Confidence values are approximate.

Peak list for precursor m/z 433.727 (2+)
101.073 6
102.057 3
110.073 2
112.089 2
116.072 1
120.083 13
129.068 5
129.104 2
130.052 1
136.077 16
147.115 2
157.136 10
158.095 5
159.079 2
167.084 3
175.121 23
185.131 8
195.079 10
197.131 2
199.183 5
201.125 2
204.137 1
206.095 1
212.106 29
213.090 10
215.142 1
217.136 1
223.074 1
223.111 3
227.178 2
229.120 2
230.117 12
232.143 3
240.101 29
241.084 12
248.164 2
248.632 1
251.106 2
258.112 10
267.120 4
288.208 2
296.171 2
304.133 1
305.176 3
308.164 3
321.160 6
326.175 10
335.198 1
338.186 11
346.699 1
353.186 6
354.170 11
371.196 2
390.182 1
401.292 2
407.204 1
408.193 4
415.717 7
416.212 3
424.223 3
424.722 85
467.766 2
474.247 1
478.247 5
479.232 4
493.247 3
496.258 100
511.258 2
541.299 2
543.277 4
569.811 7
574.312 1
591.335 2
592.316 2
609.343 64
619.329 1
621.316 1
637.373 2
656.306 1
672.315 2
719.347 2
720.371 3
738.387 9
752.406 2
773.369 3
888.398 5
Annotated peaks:
  175.121 y1
  338.186 y2
  738.387 y6
  230.117 b2
  158.095 y1-NH3
  321.160 y2-NH3
  619.329 y5-H2O
  720.371 y6-H2O
  212.106 b2-H2O
  213.090 b2-NH3
  326.175 b3-NH3
  511.258 b5-H2O
  101.073 a1
  424.722 parent-H2O²⁺
  136.077 imm. Y
Ranking:
#1 QTIDAYR	0.80
Neutral mass: 865.439 Da

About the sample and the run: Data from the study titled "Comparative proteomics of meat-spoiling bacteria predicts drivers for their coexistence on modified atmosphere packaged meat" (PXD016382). Conditions of this sample: material: bacterial cells; medium: meat simulation medium; time: exponential growth phase. The protease used was trypsin. Data were collected with HCD fragmentation on Q Exactive HF-X.